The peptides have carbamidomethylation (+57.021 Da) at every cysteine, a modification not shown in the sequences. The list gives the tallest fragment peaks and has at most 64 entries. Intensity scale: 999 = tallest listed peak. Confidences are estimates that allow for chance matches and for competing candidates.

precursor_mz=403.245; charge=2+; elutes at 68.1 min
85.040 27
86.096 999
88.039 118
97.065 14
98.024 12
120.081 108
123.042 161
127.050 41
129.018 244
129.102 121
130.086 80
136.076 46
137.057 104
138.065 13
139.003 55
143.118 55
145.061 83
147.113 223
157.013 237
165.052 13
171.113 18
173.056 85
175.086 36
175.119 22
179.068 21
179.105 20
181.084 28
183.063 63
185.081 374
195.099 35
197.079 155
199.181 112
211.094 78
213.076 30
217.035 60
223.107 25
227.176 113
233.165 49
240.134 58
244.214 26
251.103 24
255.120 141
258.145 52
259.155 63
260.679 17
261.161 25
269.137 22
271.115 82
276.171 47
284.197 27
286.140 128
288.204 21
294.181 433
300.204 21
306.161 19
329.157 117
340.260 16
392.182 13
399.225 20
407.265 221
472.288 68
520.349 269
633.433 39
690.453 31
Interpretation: DGLIIFK, 99%
Modified residues: none | Intensity explained: 57% | Bonds covered: 6 of 6 | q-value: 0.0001 | Residues whose order the peaks leave open: none
Labelled peaks: 86.096: immonium L/I, 294.181: y(2), 520.349: y(4), 147.113: y(1), 407.265: y(3), 286.140: b(3), 129.102: y(1)-H2O, 88.039: a(1), 227.176: internal-LI, 199.181: internal-LI-CO, 120.081: immonium F, 173.056: b(2), 145.061: a(2), 130.086: y(1)-NH3, 143.118: internal-GL-CO, 258.145: a(3), 233.165: internal-IF-CO, 276.171: y(2)-H2O, 633.433: y(5), 690.453: y(6), 284.197: internal-GLI, 261.161: internal-IF, 399.225: b(4), 171.113: internal-GL, 260.679: y(4)++, 340.260: internal-LII

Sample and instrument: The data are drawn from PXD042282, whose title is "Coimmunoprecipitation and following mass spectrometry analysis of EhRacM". The analysed material came from Entamoeba histolytica HM-1:IMSS. Conditions of this sample: strain: HM-1:IMSS; material: trophozoites; genotype: HA-EhRacM overexpression; treatment: DSP crosslinking; medium: BIS medium; extract: anti-HA co-immunoprecipitation eluate. Enzyme used for proteolysis: trypsin. The instrument used was Orbitrap Fusion Lumos.